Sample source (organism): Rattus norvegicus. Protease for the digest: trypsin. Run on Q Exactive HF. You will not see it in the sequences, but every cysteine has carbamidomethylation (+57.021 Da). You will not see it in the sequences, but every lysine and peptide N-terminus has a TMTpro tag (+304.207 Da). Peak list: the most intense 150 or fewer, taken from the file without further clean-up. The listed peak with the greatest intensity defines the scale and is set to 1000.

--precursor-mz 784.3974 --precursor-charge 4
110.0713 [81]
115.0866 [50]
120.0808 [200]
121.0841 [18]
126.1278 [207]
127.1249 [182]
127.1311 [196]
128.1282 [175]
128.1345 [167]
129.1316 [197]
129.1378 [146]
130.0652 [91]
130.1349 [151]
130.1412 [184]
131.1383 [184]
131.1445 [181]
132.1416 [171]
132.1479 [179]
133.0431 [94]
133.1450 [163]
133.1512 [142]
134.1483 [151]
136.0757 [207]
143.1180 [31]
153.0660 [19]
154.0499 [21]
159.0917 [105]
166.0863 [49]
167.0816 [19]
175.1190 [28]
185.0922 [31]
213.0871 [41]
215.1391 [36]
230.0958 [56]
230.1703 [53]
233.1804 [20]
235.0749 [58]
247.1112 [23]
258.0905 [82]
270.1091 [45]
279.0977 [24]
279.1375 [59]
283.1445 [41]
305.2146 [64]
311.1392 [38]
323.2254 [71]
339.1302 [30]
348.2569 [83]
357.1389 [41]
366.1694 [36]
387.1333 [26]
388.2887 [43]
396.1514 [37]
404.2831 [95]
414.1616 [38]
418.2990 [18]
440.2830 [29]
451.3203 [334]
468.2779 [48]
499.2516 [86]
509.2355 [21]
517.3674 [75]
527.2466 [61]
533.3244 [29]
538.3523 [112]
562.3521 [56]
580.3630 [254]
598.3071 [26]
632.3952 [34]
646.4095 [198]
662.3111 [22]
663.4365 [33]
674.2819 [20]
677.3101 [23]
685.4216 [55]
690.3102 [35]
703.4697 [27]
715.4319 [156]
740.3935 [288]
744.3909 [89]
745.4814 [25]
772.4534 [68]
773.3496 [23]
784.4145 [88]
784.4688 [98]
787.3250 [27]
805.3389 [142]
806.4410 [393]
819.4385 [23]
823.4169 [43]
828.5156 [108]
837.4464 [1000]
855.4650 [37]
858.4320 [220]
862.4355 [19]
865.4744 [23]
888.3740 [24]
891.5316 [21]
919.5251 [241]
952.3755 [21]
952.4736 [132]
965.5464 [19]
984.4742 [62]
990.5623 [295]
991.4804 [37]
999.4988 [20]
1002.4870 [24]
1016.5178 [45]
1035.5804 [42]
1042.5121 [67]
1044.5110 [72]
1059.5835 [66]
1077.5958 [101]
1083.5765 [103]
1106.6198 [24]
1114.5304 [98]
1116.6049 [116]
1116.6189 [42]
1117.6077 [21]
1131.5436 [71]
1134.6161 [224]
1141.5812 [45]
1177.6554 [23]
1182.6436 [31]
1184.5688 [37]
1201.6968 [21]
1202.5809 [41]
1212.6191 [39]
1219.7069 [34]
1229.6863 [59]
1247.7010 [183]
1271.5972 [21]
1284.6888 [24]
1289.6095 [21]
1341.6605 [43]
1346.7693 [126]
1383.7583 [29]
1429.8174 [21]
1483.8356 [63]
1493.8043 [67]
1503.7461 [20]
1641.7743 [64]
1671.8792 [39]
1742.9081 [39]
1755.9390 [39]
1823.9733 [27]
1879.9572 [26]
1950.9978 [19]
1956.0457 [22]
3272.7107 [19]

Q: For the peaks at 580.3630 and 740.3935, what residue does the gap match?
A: The separation is 160.0305, consistent with cysteine (C) with carbamidomethylation at residue mass 160.0306.

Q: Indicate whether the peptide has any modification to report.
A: Yes. The peptide carries the following: oxidation on M11.

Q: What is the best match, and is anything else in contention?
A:
* VLECLASGIVM[Oxidation]PDGSGIYDPCEK - 0.99

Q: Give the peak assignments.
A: 126.1278 reporter, 127.1249 reporter, 127.1311 reporter, 128.1282 reporter, 128.1345 reporter, 129.1316 reporter, 129.1378 reporter, 130.1349 reporter, 130.1412 reporter, 131.1383 reporter, 131.1445 reporter, 132.1416 reporter, 132.1479 reporter, 133.0431 imm(C(cam)), 133.1450 reporter, 133.1512 reporter, 134.1483 reporter, 136.0757 imm(Y), 185.0922 int(PD-28), 213.0871 int(PD), 230.0958 int(PC-28), 247.1112 int(VM[Oxidation]), 258.0905 int(PC), 270.1091 int(PDG), 279.0977 int(YD), 305.2146 intact tag, 357.1389 int(PDGS), 387.1333 int(PCE), 404.2831 b1, 414.1616 int(PDGSG), 451.3203 y1, 517.3674 b2, 527.2466 int(PDGSGI), 562.3521 y2-18, 580.3630 y2, 646.4095 b3, 740.3935 y3, 806.4410 b4, 819.4385 y4-18, 837.4464 y4, 891.5316 a5, 919.5251 b5, 952.4736 y5, 990.5623 b6, 1059.5835 b7-18, 1077.5958 b7, 1106.6198 a8, 1116.6049 b8-18, 1117.6077 b8-18 iso1, 1134.6161 b8, 1219.7069 a9, 1229.6863 b9-18, 1247.7010 b9, 1346.7693 b10, 1493.8043 b11, 1641.7743 y12, 1956.0457 b17-64

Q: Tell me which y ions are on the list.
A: y1, y2, y3, y4, y5 and y12.

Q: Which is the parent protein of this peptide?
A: Interleukin enhancer-binding factor 3 (Ilf3, Q9JIL3), residues 275 to 297.

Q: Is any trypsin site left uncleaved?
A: Missed cleavages: none.